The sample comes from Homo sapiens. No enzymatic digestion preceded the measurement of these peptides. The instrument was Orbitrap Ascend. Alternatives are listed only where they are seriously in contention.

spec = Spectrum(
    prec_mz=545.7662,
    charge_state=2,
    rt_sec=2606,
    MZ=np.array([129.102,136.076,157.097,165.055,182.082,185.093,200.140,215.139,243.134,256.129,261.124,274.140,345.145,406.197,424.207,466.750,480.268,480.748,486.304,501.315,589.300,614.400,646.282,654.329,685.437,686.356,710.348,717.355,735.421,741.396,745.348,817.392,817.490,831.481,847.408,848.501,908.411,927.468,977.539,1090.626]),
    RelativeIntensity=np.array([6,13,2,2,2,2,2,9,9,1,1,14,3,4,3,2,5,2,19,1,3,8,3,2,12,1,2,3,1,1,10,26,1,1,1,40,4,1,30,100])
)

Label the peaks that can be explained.
817.392 b7; 274.140 y3; 136.076 imm Y; 589.300 b5; 927.468 y9; 686.356 b6; 261.124 b2; 256.129 y3-H2O

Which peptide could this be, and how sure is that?
  YPKAEPMPSA, probability 99%
Likely also present: IEYAKPTRL [z=2] - 243.134 b2; 406.197 b3; 486.304 y4; 614.400 y5; 685.437 y6; 848.501 y7; 977.539 y8